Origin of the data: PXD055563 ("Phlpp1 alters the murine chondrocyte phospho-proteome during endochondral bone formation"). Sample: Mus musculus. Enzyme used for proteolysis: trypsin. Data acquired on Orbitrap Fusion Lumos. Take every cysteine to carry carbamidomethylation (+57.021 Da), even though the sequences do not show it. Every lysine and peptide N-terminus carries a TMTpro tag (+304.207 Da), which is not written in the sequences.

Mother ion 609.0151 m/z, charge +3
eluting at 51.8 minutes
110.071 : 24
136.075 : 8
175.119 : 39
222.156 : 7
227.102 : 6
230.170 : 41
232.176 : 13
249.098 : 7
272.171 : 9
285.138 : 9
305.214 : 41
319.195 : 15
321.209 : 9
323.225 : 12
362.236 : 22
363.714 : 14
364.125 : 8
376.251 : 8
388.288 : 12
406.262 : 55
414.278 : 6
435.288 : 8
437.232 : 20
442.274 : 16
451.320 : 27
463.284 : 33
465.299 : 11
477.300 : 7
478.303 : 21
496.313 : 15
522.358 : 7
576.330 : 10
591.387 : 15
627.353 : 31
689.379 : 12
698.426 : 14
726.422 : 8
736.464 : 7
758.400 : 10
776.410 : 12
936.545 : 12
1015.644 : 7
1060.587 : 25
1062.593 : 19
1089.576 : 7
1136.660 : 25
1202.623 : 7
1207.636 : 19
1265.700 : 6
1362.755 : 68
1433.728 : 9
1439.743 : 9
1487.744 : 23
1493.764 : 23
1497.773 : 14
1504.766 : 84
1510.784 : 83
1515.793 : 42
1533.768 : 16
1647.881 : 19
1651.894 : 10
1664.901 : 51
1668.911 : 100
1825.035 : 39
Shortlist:
- GTPESLAEKER (99%)
Modified residues: only the fixed ones; Theoretical neutral mass: 1824.0238 Da; Precursor error: -0.2 ppm; Explained intensity: 25%; Bonds covered: 8 of 10; Neutral mass: 1824.023 Da; Stretches of unproven order: A7-E8, K9-E10
Fragment matches: 175.12 [y(1)], 305.21 [tag ion], 362.24 [b(1)], 435.29 [a(2)], 463.28 [b(2)], 689.38 [b(4)], 736.46 [y(3)], 758.40 [b(5)-18], 776.41 [b(5)], 936.55 [y(5)], 1089.58 [b(8)], 1136.66 [y(7)], 1265.70 [y(8)], 1362.76 [y(9)], 1825.04 [parent]